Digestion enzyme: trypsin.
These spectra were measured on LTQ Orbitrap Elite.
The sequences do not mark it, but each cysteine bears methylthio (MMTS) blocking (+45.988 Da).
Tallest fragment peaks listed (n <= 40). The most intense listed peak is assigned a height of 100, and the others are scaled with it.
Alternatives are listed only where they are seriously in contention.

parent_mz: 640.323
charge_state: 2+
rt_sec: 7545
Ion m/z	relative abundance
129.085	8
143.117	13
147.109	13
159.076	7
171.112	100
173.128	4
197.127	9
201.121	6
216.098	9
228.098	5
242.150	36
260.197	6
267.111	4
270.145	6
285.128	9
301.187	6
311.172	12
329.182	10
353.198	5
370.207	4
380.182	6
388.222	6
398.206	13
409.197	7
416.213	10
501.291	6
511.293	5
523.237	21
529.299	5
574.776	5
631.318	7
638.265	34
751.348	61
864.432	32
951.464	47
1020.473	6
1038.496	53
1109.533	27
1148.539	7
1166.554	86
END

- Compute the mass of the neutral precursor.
  In daltons, 1278.631, from (m/z − 1.00728) × 2.

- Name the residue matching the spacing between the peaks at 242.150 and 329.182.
  The spacing of 87.032 matches serine (S), whose residue mass is 87.032.

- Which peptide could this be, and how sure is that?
  IGASSLLDNCLK
Confidence: 99%

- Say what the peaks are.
  143.117 a2; 159.076 int AS; 171.112 b2; 216.098 int GAS; 242.150 b3; 260.197 y2; 301.187 a4; 311.172 b4-H2O; 329.182 b4; 388.222 a5; 398.206 b5-H2O; 409.197 y3; 416.213 b5; 511.293 b6-H2O; 523.237 y4; 529.299 b6; 574.776 y11-H2O++; 631.318 p-H2O++; 638.265 y5; 751.348 y6; 864.432 y7; 951.464 y8; 1038.496 y9; 1109.533 y10; 1148.539 y11-H2O; 1166.554 y11

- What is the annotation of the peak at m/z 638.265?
  m/z 638.265 is due to y5, that is, the last 5 residues (DNCLK), charge 1+.

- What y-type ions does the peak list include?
  y2, y3, y4, y5, y6, y7, y8, y9, y10 and y11.

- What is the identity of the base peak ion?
  You are looking at b2 at m/z 171.112, which corresponds to the first 2 residues (IG), charge 1+.

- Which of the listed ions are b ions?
  b2, b3, b4, b5 and b6.